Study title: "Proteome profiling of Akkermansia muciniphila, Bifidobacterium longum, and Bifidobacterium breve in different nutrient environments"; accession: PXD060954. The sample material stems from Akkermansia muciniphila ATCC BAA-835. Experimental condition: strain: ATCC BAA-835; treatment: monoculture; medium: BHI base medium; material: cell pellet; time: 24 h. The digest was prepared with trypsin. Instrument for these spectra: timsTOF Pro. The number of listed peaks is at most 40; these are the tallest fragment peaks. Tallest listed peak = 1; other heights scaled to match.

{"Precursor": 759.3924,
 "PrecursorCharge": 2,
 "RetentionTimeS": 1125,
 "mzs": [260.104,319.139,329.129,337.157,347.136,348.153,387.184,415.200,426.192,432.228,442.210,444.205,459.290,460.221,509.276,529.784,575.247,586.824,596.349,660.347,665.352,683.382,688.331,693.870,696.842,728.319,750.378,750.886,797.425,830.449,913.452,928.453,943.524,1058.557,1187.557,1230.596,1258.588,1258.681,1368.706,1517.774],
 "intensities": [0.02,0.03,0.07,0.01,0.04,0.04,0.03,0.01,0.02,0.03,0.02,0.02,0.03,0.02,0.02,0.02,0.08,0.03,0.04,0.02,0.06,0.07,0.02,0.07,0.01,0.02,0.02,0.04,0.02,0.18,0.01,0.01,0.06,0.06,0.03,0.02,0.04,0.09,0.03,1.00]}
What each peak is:
mz,ion
260.104,b_3
319.139,a_4
329.129,b_4-H2O
347.136,b_4
387.184,internal ASLD
432.228,a_5
442.210,b_5-H2O
459.290,y_4
460.221,b_5
529.784,y_9++
575.247,b_6
596.349,y_5
665.352,y_12++
683.382,y_6
688.331,b_7
693.870,y_13++
750.378,precursor-H2O++
750.886,precursor-NH3++
830.449,y_7
943.524,y_8
1058.557,y_9
1187.557,b_11
1230.596,a_12
1258.588,b_12
1258.681,y_11
1368.706,y_13-H2O
1517.774,precursor
Peptide: MGASLDIFSHQALK
Probability: 99%
Next best: -
Monoisotopic mass: 1516.7708 Da
Explained intensity: 90%
Bond coverage: 12 of 13
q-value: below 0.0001
Protein match: ATP:guanido phosphotransferase (Amuc_0058, B2ULB5)
Taxon: Akkermansia muciniphila
Neutral mass: 1516.770 Da